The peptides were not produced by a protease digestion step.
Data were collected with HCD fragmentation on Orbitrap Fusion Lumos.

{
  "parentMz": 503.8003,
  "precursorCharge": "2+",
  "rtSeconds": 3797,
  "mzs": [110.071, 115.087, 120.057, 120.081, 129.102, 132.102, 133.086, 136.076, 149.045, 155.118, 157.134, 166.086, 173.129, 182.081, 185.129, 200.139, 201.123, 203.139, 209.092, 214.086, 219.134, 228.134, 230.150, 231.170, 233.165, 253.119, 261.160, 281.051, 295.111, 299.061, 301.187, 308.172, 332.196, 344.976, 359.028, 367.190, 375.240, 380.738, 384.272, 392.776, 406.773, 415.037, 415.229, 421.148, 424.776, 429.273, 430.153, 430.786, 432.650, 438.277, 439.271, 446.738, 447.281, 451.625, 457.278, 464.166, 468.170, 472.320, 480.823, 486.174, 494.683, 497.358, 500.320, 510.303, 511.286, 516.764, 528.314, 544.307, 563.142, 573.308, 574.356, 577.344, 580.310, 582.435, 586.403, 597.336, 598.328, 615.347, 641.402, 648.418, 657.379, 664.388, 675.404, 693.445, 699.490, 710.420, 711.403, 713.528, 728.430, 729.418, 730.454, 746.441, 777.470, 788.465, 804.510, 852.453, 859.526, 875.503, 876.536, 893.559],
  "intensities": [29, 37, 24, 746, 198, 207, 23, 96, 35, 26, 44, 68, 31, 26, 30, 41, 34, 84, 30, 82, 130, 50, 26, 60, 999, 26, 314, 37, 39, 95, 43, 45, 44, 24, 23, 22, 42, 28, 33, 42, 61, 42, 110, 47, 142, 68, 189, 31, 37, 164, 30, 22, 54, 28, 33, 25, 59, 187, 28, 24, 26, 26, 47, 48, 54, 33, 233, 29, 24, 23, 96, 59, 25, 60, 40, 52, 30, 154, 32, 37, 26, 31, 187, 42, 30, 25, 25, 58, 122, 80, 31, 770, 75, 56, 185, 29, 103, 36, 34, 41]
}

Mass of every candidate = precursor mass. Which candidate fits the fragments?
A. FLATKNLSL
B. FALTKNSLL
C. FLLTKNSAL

A = FLATKNLSL. b and y ions with a match: 10 for A, 6 for B and 6 for C.

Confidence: almost certain, 99%
Assignments:
- 120.081: imm. F
- 132.102: y1
- 157.134: internal LA-CO
- 185.129: internal LA
- 200.139: internal NL-CO
- 201.123: y2-H2O
- 219.134: y2
- 228.134: internal NL
- 230.150: internal TK
- 233.165: a2
- 261.160: b2
- 301.187: internal ATK
- 332.196: b3
- 415.229: b4-H2O
- 457.278: internal TKNL
- 544.307: b5-NH3
- 574.356: y5
- 675.404: y6
- 728.430: y7-H2O
- 729.418: y7-NH3
- 746.441: y7
- 788.465: b7
- 859.526: y8
- 875.503: b8
Looks chimeric with: FM[+15.9949]LKKIVL, charge 2, m/z 504.32; its peaks: y2 231.170, b2 295.111, b5 664.388, y6 713.528, b6 777.470, b7 876.536